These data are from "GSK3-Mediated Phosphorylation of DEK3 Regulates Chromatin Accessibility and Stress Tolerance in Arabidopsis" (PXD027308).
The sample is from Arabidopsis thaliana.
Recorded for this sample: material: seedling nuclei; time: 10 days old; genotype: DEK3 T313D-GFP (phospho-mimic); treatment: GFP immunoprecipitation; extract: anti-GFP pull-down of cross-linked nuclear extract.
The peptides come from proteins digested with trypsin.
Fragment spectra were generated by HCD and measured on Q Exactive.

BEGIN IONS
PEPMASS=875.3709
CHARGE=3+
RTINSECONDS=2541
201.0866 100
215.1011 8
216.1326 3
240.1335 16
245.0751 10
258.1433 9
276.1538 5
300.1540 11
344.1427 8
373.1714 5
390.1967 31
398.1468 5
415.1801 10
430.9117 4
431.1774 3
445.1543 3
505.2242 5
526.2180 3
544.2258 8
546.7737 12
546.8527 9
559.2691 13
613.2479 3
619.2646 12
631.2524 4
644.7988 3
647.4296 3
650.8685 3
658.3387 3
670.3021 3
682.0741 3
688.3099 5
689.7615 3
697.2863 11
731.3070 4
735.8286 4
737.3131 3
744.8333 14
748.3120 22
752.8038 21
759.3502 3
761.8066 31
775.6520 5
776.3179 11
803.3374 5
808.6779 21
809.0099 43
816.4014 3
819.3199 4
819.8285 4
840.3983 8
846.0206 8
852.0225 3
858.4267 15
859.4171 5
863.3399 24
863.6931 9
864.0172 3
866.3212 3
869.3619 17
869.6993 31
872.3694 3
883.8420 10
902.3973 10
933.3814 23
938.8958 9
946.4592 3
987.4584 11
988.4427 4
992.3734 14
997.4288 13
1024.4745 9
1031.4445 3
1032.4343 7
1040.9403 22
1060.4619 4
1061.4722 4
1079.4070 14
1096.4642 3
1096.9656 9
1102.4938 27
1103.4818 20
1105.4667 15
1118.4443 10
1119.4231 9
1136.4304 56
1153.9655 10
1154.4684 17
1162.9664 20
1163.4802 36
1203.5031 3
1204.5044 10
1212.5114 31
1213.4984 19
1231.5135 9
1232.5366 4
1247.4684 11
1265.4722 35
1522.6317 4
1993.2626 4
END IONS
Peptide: AEVDESKVEDEKEGSEDENDNEK [0.99]
Modified residues: none | Error: +0.6 ppm | Backbone bonds with an ion: 20 of 22 | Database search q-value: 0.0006 | Measured neutral mass: 2623.091 Da
Assigned peaks: b2 = 201.0866; internal VD = 215.1011; internal SK = 216.1326; internal DE = 245.0751; y2-H2O = 258.1433; y2 = 276.1538; b3 = 300.1540; internal EVD = 344.1427; y3-NH3 = 373.1714; y3 = 390.1967; b4 = 415.1801; internal VDES = 431.1774; y4 = 505.2242; b5-H2O = 526.2180; b5 = 544.2258; b6-H2O = 613.2479; y5 = 619.2646; b6 = 631.2524; y12^2 = 697.2863; b13-H2O^2 = 735.8286; b13^2 = 744.8333; y6 = 748.3120; y13-H2O^2 = 752.8038; b7 = 759.3502; y13^2 = 761.8066; y20^3 = 775.6520; y21^3 = 808.6779; y21^3 isotope = 809.0099; y14^2 = 819.3199; y14^2 isotope = 819.8285; b8-H2O = 840.3983; b8 = 858.4267; y7 = 863.3399; precursor-H2O^3 = 869.3619; precursor-NH3^3 = 869.6993; b16-H2O^2 = 872.3694; y15^2 = 883.8420; y16^2 = 933.3814; b17^2 = 938.8958; b9 = 987.4584; y8 = 992.3734; y17^2 = 997.4288; y18-NH3^2 = 1032.4343; y18^2 = 1040.9403; y9 = 1079.4070; y19-H2O^2 = 1096.4642; b10 = 1102.4938; y19^2 = 1105.4667; y10 = 1136.4304; y20-H2O^2 = 1153.9655; y20-NH3^2 = 1154.4684; y20^2 = 1162.9664; y21-H2O^2 = 1203.5031; y21^2 = 1212.5114; b11 = 1231.5135; y11-H2O = 1247.4684; y11 = 1265.4722